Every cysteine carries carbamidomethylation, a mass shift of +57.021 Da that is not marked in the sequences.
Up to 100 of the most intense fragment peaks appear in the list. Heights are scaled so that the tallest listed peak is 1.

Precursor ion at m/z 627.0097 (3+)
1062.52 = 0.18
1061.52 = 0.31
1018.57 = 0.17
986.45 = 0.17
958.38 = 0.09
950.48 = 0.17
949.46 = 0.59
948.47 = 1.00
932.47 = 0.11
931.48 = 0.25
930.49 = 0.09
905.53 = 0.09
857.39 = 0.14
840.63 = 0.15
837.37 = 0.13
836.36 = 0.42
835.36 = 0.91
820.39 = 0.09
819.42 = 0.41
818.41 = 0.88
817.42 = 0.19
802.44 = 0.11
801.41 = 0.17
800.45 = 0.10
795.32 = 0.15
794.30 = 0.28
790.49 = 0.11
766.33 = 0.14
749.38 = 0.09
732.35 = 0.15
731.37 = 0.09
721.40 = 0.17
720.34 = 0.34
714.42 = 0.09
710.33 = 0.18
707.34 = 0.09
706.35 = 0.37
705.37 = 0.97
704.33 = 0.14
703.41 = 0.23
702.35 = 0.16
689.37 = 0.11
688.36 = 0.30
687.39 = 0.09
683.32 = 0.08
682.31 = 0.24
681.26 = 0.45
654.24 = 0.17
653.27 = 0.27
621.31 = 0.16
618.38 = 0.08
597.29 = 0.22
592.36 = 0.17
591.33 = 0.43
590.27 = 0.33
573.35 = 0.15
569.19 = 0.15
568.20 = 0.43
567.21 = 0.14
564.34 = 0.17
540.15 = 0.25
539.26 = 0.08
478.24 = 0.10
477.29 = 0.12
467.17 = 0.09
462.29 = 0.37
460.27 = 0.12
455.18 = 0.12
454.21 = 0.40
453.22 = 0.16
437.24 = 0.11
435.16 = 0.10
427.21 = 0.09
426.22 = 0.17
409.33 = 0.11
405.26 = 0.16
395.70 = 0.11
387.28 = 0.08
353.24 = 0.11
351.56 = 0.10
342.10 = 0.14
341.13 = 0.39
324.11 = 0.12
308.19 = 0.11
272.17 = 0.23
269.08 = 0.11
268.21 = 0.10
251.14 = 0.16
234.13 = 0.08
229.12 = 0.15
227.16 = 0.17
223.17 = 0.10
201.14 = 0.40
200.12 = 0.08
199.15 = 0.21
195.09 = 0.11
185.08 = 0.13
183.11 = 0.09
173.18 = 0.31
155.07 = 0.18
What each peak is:
| m/z | ion |
|---|---|
| 948.47 | y(8) |
| 705.37 | b(6) |
| 835.36 | y(7) |
| 818.41 | b(7) |
| 949.46 | y(8) M+1 |
| 591.33 | y(5) or b(5) |
| 836.36 | y(7) M+1 |
| 819.42 | b(7) M+1 |
| 201.14 | a(2) |
| 462.29 | y(4) or b(4) |
| 706.35 | b(6) M+1 |
| 720.34 | y(6) |
| 1061.52 | y(9) |
| 688.36 | b(6)-NH3 |
| 931.48 | b(8) |
| 1062.52 | y(9) M+1 |
| 155.07 | y(1) |
| 721.40 | y(6) M+1 |
| 801.41 | b(7)-NH3 |
| 405.26 | y(3) |
| 251.14 | y(2)-NH3 |
| 702.35 | y(6)-H2O |
| 229.12 | b(2) |
| 573.35 | y(5)-H2O or b(5)-H2O |
| 932.47 | b(8) M+1 |
| 353.24 | b(6)^2 |
| 802.44 | b(7)-NH3 M+1 |
| 689.37 | b(6)-NH3 M+1 |
| 800.45 | b(7)-H2O |
| 268.21 | y(2) |
| 183.11 | b(3)^2 |
| 387.28 | y(3)-H2O |
Proposed peptide: DLK(+8)PENILLDEEGHIK(+8) (99%)
Mods: a heavy SILAC label on K3 and a heavy SILAC label on K16
Molecular formula: C70[13C]12H135N17[15N]4O28
Monoisotopic mass: 1878.0069 Da
Precursor error: +0.2 ppm
Measured neutral mass: 1878.007 Da
Residues the ladder does not order: D1-L2, P4-N6, E11-G13

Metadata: The sample is from Homo sapiens. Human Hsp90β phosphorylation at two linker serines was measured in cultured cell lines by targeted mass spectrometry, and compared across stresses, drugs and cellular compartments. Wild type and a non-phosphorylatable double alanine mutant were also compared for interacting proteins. Data were collected on Orbitrap Fusion. The fragment scans are low resolution (about ±0.5 m/z).